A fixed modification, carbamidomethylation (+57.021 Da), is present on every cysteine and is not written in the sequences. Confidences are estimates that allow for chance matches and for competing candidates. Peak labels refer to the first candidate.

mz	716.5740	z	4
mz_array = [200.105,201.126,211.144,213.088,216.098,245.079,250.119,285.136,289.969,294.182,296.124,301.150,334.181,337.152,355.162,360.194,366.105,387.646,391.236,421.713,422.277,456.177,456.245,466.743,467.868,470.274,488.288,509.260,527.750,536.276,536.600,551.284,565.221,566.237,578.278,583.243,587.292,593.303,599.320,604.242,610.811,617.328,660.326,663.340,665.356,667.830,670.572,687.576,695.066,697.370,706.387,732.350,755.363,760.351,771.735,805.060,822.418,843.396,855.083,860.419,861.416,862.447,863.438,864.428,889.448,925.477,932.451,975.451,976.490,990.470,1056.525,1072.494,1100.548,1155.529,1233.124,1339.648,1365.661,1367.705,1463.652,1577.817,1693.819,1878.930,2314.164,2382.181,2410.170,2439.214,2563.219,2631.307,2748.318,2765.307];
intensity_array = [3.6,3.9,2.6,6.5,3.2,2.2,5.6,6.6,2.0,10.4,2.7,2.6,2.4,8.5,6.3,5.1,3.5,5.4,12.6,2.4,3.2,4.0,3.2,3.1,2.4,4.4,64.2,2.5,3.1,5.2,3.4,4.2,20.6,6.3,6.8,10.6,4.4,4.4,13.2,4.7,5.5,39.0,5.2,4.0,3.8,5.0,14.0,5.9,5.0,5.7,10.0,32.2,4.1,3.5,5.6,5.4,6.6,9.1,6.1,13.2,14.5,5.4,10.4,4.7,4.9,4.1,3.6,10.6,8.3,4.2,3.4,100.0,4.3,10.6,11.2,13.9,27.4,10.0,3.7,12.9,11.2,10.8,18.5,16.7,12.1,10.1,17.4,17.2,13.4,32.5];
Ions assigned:
1072.494 y_9
488.288 y_4
617.328 y_5
732.350 y_6
1365.661 y_12-H3PO4
861.416 y_7 M+1
1339.648 y_23-H2O 2+
599.320 y_5-H2O
860.419 y_7
391.236 y_3
1693.819 b_15-H3PO4
1878.930 y_16-H3PO4
1155.529 y_10-H3PO4
975.451 y_8
294.182 y_2
843.396 y_7-NH3
578.278 y_10-H3PO4 2+
285.136 HF internal
213.088 PD internal
355.162 b_4-H3PO4
387.646 b_7 2+
889.448 y_15-H3PO4 2+
604.242 PLT(+79.97)PD internal
470.274 y_4-H2O
456.177 PDQD internal
1463.652 y_12
366.105 b_3
527.750 y_9-H2O 2+
211.144 PL internal
421.713 y_7-H2O 2+
245.079 DE internal
Proposed peptide: S(+79.97)PTSPSHLTHFKPLT(+79.97)PDQDEPPFK
Confidence: 75%
Could also be: SPTS(+79.97)PSHLTHFKPLT(+79.97)PDQDEPPFK, probability 15%; SPT(+79.97)SPSHLTHFKPLT(+79.97)PDQDEPPFK, probability 5%
Too few site-determining ions to place the modification firmly.
From protein: 1-phosphatidylinositol 3-phosphate 5-kinase (PIKFYVE, Q9Y2I7)
Species: Homo sapiens

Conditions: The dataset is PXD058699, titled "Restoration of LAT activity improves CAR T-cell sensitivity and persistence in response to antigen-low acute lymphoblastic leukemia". The sample originates from Homo sapiens. The digesting enzyme was trypsin. The data come from Q Exactive HF-X. Multiply charged fragments may be listed at their singly charged m/z, since the data were charge-deconvoluted.